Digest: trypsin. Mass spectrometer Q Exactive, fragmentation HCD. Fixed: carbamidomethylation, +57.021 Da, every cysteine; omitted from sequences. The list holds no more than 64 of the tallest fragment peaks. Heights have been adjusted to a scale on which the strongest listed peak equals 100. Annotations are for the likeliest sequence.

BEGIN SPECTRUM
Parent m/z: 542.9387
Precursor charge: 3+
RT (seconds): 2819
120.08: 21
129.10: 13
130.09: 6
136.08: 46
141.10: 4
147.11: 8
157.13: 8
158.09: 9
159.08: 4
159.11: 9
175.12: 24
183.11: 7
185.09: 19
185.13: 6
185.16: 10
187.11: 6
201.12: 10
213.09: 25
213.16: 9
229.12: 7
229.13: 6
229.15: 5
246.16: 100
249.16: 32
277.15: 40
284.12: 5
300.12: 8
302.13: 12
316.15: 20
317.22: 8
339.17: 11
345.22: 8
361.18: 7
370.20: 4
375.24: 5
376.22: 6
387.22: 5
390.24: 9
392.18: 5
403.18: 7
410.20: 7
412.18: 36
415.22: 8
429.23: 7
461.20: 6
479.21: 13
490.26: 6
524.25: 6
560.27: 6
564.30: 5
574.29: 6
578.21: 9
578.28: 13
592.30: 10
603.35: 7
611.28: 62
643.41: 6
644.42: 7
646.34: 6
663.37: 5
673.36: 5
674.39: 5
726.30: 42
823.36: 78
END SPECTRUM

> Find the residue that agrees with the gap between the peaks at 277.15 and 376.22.
The gap comes to 99.07. The residue that fits is valine (V), residue mass 99.07.

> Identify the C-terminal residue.
R (arginine).

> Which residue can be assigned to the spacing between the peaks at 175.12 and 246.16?
Here the gap is 71.04, a match for alanine (A) with its residue mass of 71.04.

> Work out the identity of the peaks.
y(1) (175.12); y(2) (246.16); y(3) (361.18); y(4) (524.25); y(5) (611.28); y(6) (726.30); y(7) (823.36); y(7)²⁺ (412.18); b(2) (277.15); b(3) (376.22); b(5) (578.28); y(1)-NH3 (158.09); y(2)-NH3 (229.13); y(7)-H2O²⁺ (403.18); b(5)-H2O (560.27); b(6)-H2O (673.36); a(2) (249.16); VS-CO internal (159.11); PD-CO internal (185.09); LV-CO internal (185.16); VS internal (187.11); DL-CO internal (201.12); PD internal (213.09); LV internal (213.16); DL internal (229.12); VSD-H2O internal (284.12); PDS internal (300.12); VSD internal (302.13); SDL internal (316.15); LVSD internal (415.22); SDLI internal (429.23); PDSYD internal (578.21); Imm-Y (136.08)

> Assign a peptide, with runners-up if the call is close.
YLVSDLIPDSYDAR [0.99]

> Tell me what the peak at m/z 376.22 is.
m/z 376.22, ion b(3), the first 3 residues (YLV), charge 1+.

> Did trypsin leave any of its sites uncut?
No site was missed.